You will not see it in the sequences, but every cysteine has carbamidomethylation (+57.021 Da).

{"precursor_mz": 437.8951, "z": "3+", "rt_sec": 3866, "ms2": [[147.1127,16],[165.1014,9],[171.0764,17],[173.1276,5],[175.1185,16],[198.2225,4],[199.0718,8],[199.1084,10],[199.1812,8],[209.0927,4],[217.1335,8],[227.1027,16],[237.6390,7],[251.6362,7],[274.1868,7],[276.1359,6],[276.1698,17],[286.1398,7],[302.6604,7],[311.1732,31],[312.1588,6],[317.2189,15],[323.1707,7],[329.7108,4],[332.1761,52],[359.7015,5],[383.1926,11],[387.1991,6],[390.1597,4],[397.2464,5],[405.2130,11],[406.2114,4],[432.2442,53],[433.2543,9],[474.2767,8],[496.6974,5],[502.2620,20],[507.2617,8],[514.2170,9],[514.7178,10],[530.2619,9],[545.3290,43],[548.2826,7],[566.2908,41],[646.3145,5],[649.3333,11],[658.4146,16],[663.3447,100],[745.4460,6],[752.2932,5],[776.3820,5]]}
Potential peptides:
#1 FKEPFPEYVR (confidence 99%)
Modifications: none; Molecular formula: C64H90N14O16; Theoretical neutral mass: 1310.6659 Da; Error: -1.9 ppm; Explained intensity: 48%; Backbone bonds with an ion: 7 of 9; Neutral mass: 1310.663 Da
Annotated peaks: 175.1185 is y1 | 199.1084 is internal EP-CO | 209.0927 is internal EP-H2O | 227.1027 is internal EP | 251.6362 is b4²⁺ | 274.1868 is y2 | 276.1698 is b2 | 323.1707 is y5-H2O²⁺ | 332.1761 is y5²⁺ | 387.1991 is b3-H2O | 405.2130 is b3 | 502.2620 is b4 | 548.2826 is y4-H2O | 566.2908 is y4 | 646.3145 is y5-NH3 | 649.3333 is b5 | 663.3447 is y5
Likely interfering peptide: ESILDGLK/2 at m/z 437.75, with 147.1127 is y1 | 317.2189 is y3 | 432.2442 is y4 | 545.3290 is y5 | 658.4146 is y6 | 745.4460 is y7

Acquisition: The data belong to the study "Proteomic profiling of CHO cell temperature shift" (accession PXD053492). The sample comes from Cricetulus griseus. Conditions of this sample: strain: CHO-K1 (monoclonal antibody producing); material: cells; medium: SFM-II; treatment: 37 °C (no shift). Digestion: trypsin. The spectra come from Orbitrap Eclipse, and fragmentation was by HCD.